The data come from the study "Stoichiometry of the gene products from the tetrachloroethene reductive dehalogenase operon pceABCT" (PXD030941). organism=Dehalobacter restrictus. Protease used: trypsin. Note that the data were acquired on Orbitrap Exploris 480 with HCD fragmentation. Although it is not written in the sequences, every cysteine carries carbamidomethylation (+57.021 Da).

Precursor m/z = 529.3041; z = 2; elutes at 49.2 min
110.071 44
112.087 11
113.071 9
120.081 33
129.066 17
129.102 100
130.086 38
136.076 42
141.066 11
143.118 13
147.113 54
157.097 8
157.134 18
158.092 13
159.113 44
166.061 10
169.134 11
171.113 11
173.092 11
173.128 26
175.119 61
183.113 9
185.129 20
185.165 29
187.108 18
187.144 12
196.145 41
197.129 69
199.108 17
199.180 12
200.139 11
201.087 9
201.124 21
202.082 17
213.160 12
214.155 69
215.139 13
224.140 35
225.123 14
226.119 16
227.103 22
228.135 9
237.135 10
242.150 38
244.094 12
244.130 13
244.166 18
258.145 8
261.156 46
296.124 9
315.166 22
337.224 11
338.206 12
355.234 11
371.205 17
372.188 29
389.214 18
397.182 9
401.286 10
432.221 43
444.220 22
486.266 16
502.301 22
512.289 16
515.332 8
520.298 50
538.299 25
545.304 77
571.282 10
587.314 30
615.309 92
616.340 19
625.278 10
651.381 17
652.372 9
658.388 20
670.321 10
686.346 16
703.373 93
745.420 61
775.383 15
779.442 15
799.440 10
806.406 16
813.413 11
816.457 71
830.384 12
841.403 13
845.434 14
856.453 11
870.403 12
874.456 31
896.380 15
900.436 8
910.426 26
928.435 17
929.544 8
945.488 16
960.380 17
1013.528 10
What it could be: {"QLLSNLQNK": "confident, 99%"}
Modifications: none
Precursor mass error: +0.8 ppm
Organism: Dehalobacter restrictus
Ion assignments:
m/z 147.113: y1 +K
m/z 261.156: y2 +N
m/z 389.214: y3 +Q
m/z 502.301: y4 +L
m/z 616.340: y5 +N
m/z 703.373: y6 +S
m/z 816.457: y7 +L
m/z 929.544: y8 +L
m/z 242.150: b2 +QL
m/z 355.234: b3 +L
m/z 129.102: y1-H2O
m/z 130.086: y1-NH3
m/z 244.130: y2-NH3
m/z 371.205: y3-H2O
m/z 372.188: y3-NH3
m/z 686.346: y6-NH3
m/z 224.140: b2-H2O
m/z 225.123: b2-NH3
m/z 337.224: b3-H2O
m/z 338.206: b3-NH3
m/z 538.299: b5-H2O
m/z 651.381: b6-H2O
m/z 652.372: b6-NH3
m/z 779.442: b7-H2O
m/z 214.155: a2
m/z 520.298: parent-H2O 2+
m/z 315.166: internal LSN